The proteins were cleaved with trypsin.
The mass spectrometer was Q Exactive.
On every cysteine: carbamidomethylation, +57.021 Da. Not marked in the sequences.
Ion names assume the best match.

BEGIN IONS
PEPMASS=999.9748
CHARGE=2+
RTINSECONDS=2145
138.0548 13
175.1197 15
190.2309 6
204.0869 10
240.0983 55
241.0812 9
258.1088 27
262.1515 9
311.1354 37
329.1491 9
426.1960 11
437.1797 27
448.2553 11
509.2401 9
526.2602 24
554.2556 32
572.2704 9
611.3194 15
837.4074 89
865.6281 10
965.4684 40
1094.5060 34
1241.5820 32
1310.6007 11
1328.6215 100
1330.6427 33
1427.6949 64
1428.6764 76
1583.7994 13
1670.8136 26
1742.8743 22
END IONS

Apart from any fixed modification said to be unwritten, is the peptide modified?
No reportable modification.

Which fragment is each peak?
[(175.1197, "y1"), (262.1515, "y2"), (448.2553, "y4"), (611.3194, "y5"), (837.4074, "y7"), (965.4684, "y8"), (1094.5060, "y9"), (1241.5820, "y10"), (1328.6215, "y11"), (1427.6949, "y12"), (1583.7994, "y14"), (1670.8136, "y15"), (258.1088, "b2"), (329.1491, "b3"), (572.2704, "b6"), (1310.6007, "y11-H2O"), (240.0983, "b2-H2O"), (241.0812, "b2-NH3"), (311.1354, "b3-H2O"), (554.2556, "b6-H2O")]

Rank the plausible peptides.
EQASGVVSFEQPEYSVSR (0.99)

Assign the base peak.
At m/z 1328.6215: y11, corresponding to the last 11 residues (SFEQPEYSVSR), charge 1+.

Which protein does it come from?
Integrin beta-4 (Itgb4, A2A863), residues 988 to 1005.